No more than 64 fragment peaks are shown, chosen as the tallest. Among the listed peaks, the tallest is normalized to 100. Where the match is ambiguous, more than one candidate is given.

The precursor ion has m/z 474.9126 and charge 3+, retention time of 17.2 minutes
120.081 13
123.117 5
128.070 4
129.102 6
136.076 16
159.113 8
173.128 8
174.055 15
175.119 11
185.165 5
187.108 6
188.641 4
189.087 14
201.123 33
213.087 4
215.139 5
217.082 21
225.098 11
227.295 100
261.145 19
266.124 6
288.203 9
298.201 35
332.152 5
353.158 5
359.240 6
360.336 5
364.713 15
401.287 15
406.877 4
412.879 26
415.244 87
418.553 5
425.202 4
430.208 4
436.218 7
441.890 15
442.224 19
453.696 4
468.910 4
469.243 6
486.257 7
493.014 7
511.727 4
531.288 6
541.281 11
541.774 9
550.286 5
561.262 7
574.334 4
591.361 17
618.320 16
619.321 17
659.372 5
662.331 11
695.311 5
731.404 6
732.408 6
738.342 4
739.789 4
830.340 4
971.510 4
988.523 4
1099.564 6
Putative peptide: VSHQAGDHW(kyn)LIR
Match probability: 90%
Modifications: oxidation to kynurenine on W9; Chemical formula: C62H95N21O18; Calculated mass: 1421.7164 Da; Explained intensity: 29%; Bond coverage: 9 of 11; Source protein: Major vault protein (MVP, Q14764); Order not shown by the fragments: A5-D7
Peak labels: 412.88 y10 3+; 442.22 y7-NH3 2+; 591.36 y4; 441.89 y11 3+; 364.71 y5 2+; 401.29 y3; 175.12 y1; 662.33 y11 2+; 541.28 y9-H2O 2+; 541.77 y9-NH3 2+; 288.20 y2; 159.11 a2; 486.26 y8 2+; 469.24 prec-H2O 3+ isotope; 1099.56 y9; 187.11 b2; 695.31 b7; 550.29 y9 2+; 353.16 internal SHQ; 574.33 y4-NH3; 468.91 prec-H2O 3+; 971.51 y8; 511.73 b9 2+

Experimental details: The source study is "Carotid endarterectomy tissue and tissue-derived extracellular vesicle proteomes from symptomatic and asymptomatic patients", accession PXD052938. In terms of species, the sample is from Homo sapiens. Digestion protease: trypsin. Tandem mass spectra were obtained on Orbitrap Exploris 480 by means of HCD fragmentation.